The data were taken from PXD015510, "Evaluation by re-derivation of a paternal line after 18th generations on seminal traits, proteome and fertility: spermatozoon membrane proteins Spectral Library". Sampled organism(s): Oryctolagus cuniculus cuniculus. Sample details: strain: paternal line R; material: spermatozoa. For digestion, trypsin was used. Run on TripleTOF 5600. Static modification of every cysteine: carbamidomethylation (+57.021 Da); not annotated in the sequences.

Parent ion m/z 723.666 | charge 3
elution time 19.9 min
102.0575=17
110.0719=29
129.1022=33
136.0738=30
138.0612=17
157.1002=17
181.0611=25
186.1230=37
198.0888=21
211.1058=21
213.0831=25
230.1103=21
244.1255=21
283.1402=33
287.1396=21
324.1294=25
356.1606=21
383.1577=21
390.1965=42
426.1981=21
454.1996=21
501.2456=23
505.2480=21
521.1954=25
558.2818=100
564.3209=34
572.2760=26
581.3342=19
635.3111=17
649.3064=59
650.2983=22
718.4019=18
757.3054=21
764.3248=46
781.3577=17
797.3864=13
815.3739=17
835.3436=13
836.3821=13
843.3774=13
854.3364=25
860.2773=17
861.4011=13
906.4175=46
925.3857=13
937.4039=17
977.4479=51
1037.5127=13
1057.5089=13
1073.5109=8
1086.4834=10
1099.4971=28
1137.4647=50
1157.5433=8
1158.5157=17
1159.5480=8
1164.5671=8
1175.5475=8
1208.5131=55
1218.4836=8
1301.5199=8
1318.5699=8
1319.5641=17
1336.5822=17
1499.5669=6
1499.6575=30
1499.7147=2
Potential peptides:
* VQTQNVYQACAAADKECGR (very likely, 90%)
PTMs: only the fixed ones; Calculated monoisotopic mass: 2167.9739 Da; Share of listed intensity explained: 28%; Order not shown by the fragments: V1-V6, K15-R19
Fragment assignments:
- 136.0738: imm(Y)
- 211.1058: b2-NH3
- 649.3064: y5
- 764.3248: y6
- 906.4175: y8
- 977.4479: y9
- 1137.4647: y10
- 1208.5131: y11
- 1318.5699: y12-H2O
- 1319.5641: y12-NH3
- 1336.5822: y12
- 1499.6575: y13